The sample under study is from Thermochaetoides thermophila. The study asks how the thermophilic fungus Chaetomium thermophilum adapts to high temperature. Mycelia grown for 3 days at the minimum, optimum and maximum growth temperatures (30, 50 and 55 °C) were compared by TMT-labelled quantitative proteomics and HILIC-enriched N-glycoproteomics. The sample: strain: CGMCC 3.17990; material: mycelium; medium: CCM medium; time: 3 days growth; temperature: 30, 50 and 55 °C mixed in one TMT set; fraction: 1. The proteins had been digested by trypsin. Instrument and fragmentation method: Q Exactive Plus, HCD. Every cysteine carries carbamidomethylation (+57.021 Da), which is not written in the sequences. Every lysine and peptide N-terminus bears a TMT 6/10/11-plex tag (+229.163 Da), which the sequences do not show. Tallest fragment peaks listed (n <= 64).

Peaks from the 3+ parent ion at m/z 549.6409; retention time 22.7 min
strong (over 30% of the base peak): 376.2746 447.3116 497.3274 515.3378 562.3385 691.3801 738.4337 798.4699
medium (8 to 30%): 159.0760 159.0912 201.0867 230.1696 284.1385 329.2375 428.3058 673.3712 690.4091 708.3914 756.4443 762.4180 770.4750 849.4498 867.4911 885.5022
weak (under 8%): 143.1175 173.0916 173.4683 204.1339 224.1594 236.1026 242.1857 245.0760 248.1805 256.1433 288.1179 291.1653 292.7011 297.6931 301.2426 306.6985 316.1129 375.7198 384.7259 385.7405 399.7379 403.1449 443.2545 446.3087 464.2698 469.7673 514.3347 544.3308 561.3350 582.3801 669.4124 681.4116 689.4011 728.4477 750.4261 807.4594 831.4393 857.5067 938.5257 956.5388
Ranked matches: {"VVSPWSAEDAK": "99%"}
Formula: C69[13C]8H121N15[15N]2O22
Calculated mass: 1645.9081 Da
Mass error: -4.4 ppm
Intensity explained: 77%
Bond coverage: 9 of 10
Protein's organism: Chaetomium thermophilum
Order not shown by the fragments: P4-W5
Fragment matches: {"b3": 515.3378, "y3": 562.3385, "y2": 447.3116, "y1": 376.2746, "y4": 691.3801, "b3-H2O": 497.3274, "b5": 798.4699, "y5": 762.4180, "b6-H2O": 867.4911, "y6": 849.4498, "b2": 428.3058, "b6": 885.5022, "whole tag": 230.1696, "a5": 770.4750, "y4-H2O": 673.3712, "b1": 329.2375, "int SA": 159.0760, "int PW": 284.1385, "int AE": 201.0867, "imm W": 159.0912, "b7": 956.5388, "int AE-CO": 173.0916, "y6-H2O": 831.4393, "int AED": 316.1129, "a6": 857.5067, "a1": 301.2426, "int ED": 245.0760, "int SAE": 288.1179, "y3-H2O": 544.3308, "b7-H2O": 938.5257, "int SAED": 403.1449, "y2^2+": 224.1594, "int PW-CO": 256.1433}